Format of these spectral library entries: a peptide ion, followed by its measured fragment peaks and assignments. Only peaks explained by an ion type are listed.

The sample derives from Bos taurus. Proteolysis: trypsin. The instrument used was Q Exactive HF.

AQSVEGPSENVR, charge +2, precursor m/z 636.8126
758.374 = 100 [y7]
200.103 = 94 [b2]
887.419 = 84 [y8]
1073.517 = 74 [y10]
269.124 = 46 [b3-H2O]
183.076 = 40 [b2-NH3]
701.355 = 36 [y6]
287.135 = 28 [b3]
388.232 = 21 [y3]
986.487 = 21 [y9]
368.192 = 18 [b4-H2O]
175.119 = 16 [y1]
101.071 = 16 [imm. Q]
Est. probability: 0.99

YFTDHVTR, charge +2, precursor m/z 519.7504
136.076 = 100 [imm. Y]
283.144 = 84 [a2]
728.367 = 61 [y6]
512.293 = 44 [y4]
120.081 = 37 [imm. F]
217.082 = 36 [internal TD]
438.221 = 30 [y7++]
364.687 = 21 [y6++]
627.319 = 19 [y5]
311.139 = 19 [b2]
175.119 = 16 [y1]
256.650 = 15 [y4++]
72.081 = 14 [imm. V]
189.087 = 14 [internal TD-CO]
875.436 = 13 [y7]
276.167 = 12 [y2]
355.682 = 11 [y6-H2O++]
375.234 = 10 [y3]
429.215 = 8 [y7-H2O++]
511.242 = 8 [prec-NH3++]
510.750 = 8 [prec-H2O++]
110.071 = 5 [imm. H]
314.164 = 5 [y5++]
710.354 = 3 [y6-H2O]
221.127 = 3 [internal FT-CO]
354.139 = 3 [internal TDH]
249.123 = 3 [internal FT]
711.346 = 3 [y6-NH3]
173.128 = 2 [internal VT-CO]
453.211 = 2 [internal TDHV]
237.134 = 2 [internal HV]
158.092 = 2 [y1-NH3]
74.060 = 2 [imm. T]
857.419 = 2 [y7-H2O]
412.184 = 2 [b3]
664.269 = 2 [b5]
112.087 = 2 [imm. R-NH3]
495.269 = 1 [y4-NH3]
609.312 = 1 [y5-H2O]
201.123 = 1 [internal VT]
305.155 = 1 [y5-H2O++]
Est. probability: 0.99

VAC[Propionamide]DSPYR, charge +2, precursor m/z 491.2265
72.081 = 100 [imm. V]
143.118 = 60 [a2]
522.270 = 40 [y4]
811.335 = 39 [y6]
637.290 = 37 [y5]
171.113 = 27 [b2]
70.066 = 23 [imm. P]
882.373 = 18 [y7]
175.120 = 13 [y1]
406.175 = 11 [y6++]
290.080 = 11 [internal C[Propionamide]D]
136.076 = 10 [imm. Y]
345.161 = 10 [b3]
435.236 = 7 [y3]
Est. probability: 0.99